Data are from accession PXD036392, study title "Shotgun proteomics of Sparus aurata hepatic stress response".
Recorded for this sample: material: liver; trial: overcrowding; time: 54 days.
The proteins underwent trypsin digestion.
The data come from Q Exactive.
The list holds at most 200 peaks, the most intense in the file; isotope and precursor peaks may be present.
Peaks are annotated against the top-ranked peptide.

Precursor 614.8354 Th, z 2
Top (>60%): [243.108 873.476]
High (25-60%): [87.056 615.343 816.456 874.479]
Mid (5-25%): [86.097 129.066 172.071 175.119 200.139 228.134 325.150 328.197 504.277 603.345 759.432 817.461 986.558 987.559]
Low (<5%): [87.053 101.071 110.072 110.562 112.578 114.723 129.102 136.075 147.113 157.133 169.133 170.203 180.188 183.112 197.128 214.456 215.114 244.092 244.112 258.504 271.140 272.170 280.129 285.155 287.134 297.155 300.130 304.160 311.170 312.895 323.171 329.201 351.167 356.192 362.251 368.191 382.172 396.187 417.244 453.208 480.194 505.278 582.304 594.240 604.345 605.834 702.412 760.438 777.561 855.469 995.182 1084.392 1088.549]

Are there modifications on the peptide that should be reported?
None to report.

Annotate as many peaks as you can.
imm L/I 86.097, imm N 87.056, a(2) 101.071, b(2) 129.066, internal GN 172.071, y(1) 175.119, internal NL-CO 200.139, a(3) 215.114, internal NL 228.134, b(3) 243.108, b(3) isotope 244.112, internal GGGV 271.140, internal GNL 285.155, y(2)-NH3 287.134, y(2) 304.160, a(4) 328.197, a(4) isotope 329.201, b(4) 356.192, b(5)-NH3 396.187, y(3) 417.244, b(6)-NH3 453.208, y(4) 504.277, y(4) isotope 505.278, y(5) 603.345, y(5) isotope 604.345, p-H2O++ 605.834, y(6) 702.412, y(7) 759.432, y(7) isotope 760.438, y(8) 816.456, y(8) isotope 817.461, y(9)-H2O 855.469, y(9) 873.476, y(9) isotope 874.479, y(10) 986.558, y(10) isotope 987.559

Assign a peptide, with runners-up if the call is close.
AGNLGGGVVSIER, probability 99%

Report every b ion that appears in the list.
b2, b3 and b4.

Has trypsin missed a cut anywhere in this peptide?
There are none.